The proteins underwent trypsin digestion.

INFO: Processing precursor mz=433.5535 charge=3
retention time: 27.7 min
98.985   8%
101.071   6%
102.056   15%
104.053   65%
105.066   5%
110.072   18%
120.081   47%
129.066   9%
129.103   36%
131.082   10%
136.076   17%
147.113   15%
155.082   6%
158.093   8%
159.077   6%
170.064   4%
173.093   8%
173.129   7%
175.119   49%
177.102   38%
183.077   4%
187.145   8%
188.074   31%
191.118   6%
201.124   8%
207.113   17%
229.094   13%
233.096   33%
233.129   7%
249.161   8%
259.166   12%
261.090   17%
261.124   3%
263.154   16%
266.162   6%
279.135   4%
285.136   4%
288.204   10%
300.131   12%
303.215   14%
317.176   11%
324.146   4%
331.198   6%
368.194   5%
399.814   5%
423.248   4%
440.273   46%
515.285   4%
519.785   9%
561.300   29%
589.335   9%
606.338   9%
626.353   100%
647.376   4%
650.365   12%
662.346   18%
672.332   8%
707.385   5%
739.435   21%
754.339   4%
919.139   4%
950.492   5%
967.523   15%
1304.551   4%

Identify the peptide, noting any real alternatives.
MEAGGNIWHKR (99%)

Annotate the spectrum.
626.353 is y4; 104.053 is Imm-M; 175.119 is y1; 440.273 is y3; 233.096 is a2; 739.435 is y5; 110.072 is Imm-H; 261.090 is b2; 967.523 is y8; 102.056 is Imm-E; 303.215 is y2; 229.094 is int GGN; 300.131 is int AGGN; 519.785 is y9^2; 129.066 is int AG; 158.093 is y1-NH3; 266.162 is int HK; 101.071 is int AG-CO; 950.492 is y8-NH3; 423.248 is y3-NH3; 324.146 is int WH